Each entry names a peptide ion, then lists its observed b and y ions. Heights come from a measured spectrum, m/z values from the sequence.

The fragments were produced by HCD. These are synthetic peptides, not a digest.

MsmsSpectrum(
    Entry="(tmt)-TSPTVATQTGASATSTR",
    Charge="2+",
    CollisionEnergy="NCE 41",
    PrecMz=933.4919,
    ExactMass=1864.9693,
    mz=[175.119, 276.167, 331.218, 363.199, 418.250, 464.246, 515.303, 535.283, 576.286, 616.350, 622.315, 693.353, 715.419, 750.374, 786.456, 851.422, 887.504, 979.480, 1015.562, 1080.528, 1116.610, 1151.565, 1173.631, 1244.668, 1250.634, 1351.681, 1448.734, 1535.766, 1691.865],
    rel=[60, 12, 100, 12, 79, 12, 2, 14, 2, 54, 12, 8, 51, 27, 43, 23, 21, 17, 11, 28, 4, 39, 5, 5, 16, 9, 39, 17, 5],
    ann=["y1", "y2", "b1", "y3", "b2", "y4", "b3", "y5", "y12^2+", "b4", "y6", "y7", "b5", "y8", "b6", "y9", "b7", "y10", "b8", "y11", "b9", "y12", "b10", "b11", "y13", "y14", "y15", "y16", "b16"]
)

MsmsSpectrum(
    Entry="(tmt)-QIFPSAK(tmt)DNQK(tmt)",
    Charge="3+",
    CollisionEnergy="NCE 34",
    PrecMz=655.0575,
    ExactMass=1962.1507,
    mz=[358.229, 376.276, 471.313, 618.377, 673.396, 733.404, 746.930, 803.472],
    rel=[50, 25, 38, 62, 100, 12, 38, 38],
    ann=["b1", "y1", "b2", "y3", "y8^2+", "y4", "y9^2+", "y10^2+"]
)

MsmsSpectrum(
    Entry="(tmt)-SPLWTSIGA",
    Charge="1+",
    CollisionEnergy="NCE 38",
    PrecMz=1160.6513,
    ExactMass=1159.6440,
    mz=[260.160, 317.202, 414.255, 527.339, 713.418, 814.466, 901.498, 1014.582, 1071.604],
    rel=[1, 100, 12, 95, 45, 31, 27, 2, 2],
    ann=["y3", "b1", "b2", "b3", "b4", "b5", "b6", "b7", "b8"]
)

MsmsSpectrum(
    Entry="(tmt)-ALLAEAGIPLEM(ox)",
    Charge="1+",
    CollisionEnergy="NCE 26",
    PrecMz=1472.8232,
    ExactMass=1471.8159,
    mz=[414.291, 505.233, 527.375, 598.413, 618.317, 727.455, 798.492, 855.514, 968.598, 1178.735, 1307.777],
    rel=[3, 17, 5, 6, 1, 12, 14, 31, 100, 3, 4],
    ann=["b2", "y4", "b3", "b4", "y5", "b5", "b6", "b7", "b8", "b10", "b11"]
)

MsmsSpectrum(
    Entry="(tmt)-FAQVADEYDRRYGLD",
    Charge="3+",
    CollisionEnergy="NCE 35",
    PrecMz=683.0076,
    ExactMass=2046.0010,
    mz=[134.045, 247.129, 377.239, 390.212, 448.276, 529.257, 576.334, 593.778, 623.315, 675.403, 746.440, 779.416, 835.892, 861.467, 990.509, 1268.600],
    rel=[9, 4, 13, 100, 22, 26, 65, 96, 9, 30, 9, 9, 13, 48, 13, 17],
    ann=["y1", "y2", "b1", "y6^2+", "b2", "y8^2+", "b3", "y9^2+", "y5", "b4", "b5", "y6", "y14^2+", "b6", "b7", "b9"]
)

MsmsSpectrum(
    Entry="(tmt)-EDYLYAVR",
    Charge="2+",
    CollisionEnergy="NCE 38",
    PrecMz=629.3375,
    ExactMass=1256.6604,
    mz=[175.119, 274.187, 345.224, 359.213, 474.240, 508.288, 621.372, 637.303, 750.387, 784.435, 899.462, 913.450, 984.488, 1083.556],
    rel=[100, 7, 6, 25, 69, 8, 10, 55, 94, 63, 23, 55, 45, 10],
    ann=["y1", "y2", "y3", "b1", "b2", "y4", "y5", "b3", "b4", "y6", "y7", "b5", "b6", "b7"]
)

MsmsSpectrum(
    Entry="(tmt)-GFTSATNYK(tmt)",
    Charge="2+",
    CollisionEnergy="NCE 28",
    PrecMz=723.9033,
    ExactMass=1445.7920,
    mz=[287.192, 376.276, 434.260, 535.308, 539.339, 622.340, 653.382, 693.377, 754.430, 794.425, 825.467, 908.468, 912.499, 1013.547, 1071.531, 1160.615],
    rel=[43, 100, 77, 43, 31, 36, 47, 52, 47, 26, 30, 27, 38, 41, 20, 16],
    ann=["b1", "y1", "b2", "b3", "y2", "b4", "y3", "b5", "y4", "b6", "y5", "b7", "y6", "y7", "b8", "y8"]
)

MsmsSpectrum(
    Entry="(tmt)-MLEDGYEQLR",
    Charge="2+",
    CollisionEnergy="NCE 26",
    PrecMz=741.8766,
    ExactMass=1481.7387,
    mz=[175.119, 288.203, 361.211, 416.262, 474.295, 545.304, 603.337, 708.367, 718.364, 765.389, 775.386, 880.416, 938.449, 1009.458, 1067.492, 1122.543, 1195.550, 1308.634],
    rel=[23, 3, 29, 17, 15, 2, 16, 2, 93, 100, 15, 16, 21, 16, 30, 35, 23, 16],
    ann=["y1", "y2", "b1", "y3", "b2", "y4", "b3", "y5", "b4", "y6", "b5", "y7", "b6", "y8", "b7", "y9", "b8", "b9"]
)

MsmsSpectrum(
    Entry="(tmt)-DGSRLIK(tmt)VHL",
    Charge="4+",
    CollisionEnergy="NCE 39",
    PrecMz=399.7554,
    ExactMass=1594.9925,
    mz=[132.102, 269.161, 323.180, 345.197, 368.229, 379.722, 402.219, 410.264, 417.941, 419.789, 436.264, 443.287, 488.973, 489.251, 614.893, 664.427, 871.520],
    rel=[19, 24, 43, 30, 2, 11, 9, 100, 2, 2, 11, 39, 11, 7, 11, 6, 2],
    ann=["y1", "y2", "b4^2+", "b1", "y3", "b5^2+", "b2", "b7^3+", "y9^3+", "y5^2+", "b6^2+", "b8^3+", "b9^3+", "b3", "b7^2+", "b8^2+", "b6"]
)

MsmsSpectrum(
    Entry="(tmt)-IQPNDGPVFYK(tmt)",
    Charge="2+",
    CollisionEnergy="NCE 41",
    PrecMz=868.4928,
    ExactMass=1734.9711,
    mz=[343.254, 376.276, 471.313, 539.339, 568.366, 686.407, 785.476, 797.435, 854.457, 882.529, 939.550, 951.510, 1050.578, 1054.577, 1197.646, 1265.673],
    rel=[100, 55, 68, 35, 1, 36, 4, 21, 11, 7, 18, 2, 2, 3, 1, 3],
    ann=["b1", "y1", "b2", "y2", "b3", "y3", "y4", "b5", "b6", "y5", "y6", "b7", "b8", "y7", "b9", "y9"]
)